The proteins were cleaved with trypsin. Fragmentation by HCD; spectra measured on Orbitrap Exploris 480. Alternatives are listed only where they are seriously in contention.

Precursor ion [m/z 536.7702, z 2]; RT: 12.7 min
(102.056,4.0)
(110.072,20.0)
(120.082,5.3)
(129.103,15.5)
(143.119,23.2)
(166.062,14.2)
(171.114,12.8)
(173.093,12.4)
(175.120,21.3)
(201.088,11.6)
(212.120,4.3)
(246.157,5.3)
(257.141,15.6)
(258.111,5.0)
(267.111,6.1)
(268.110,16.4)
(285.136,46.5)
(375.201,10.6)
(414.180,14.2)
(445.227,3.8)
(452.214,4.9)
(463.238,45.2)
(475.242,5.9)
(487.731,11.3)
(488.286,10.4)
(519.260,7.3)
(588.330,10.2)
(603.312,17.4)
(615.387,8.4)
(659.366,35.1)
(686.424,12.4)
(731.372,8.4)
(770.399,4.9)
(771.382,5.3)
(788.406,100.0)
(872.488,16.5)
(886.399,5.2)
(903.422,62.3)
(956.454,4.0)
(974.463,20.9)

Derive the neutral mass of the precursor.
The neutral mass is 1071.526 Da, from (m/z − 1.00728) × 2.

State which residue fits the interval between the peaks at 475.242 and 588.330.
Delta = 113.088; match: leucine or isoleucine (L/I) (residue mass 113.084).

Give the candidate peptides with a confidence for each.
FHEALYHR 0.99

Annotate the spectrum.
m/z 102.056: E immonium
m/z 110.072: H immonium
m/z 120.082: F immonium
m/z 173.093: int EA-CO
m/z 175.120: y1
m/z 201.088: int EA
m/z 257.141: a2
m/z 267.111: int HE
m/z 285.136: b2
m/z 414.180: b3
m/z 463.238: y7++
m/z 475.242: y3
m/z 588.330: y4
m/z 659.366: y5
m/z 770.399: y6-H2O
m/z 771.382: y6-NH3
m/z 788.406: y6

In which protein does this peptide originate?
Sigma-54-dependent Fis family transcriptional regulator (C3Y92_00805, A0A4P6HGH8, Solidesulfovibrio carbinolicus), residues 297 to 304.

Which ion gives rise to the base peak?
The annotation at m/z 788.406 is y6, which stands for the last 6 residues (EALYHR), charge 1+.

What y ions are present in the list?
y1, y3, y4, y5, y6 and y7.

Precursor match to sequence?
The m/z should be 536.7698 in theory, so the error is +0.8 ppm.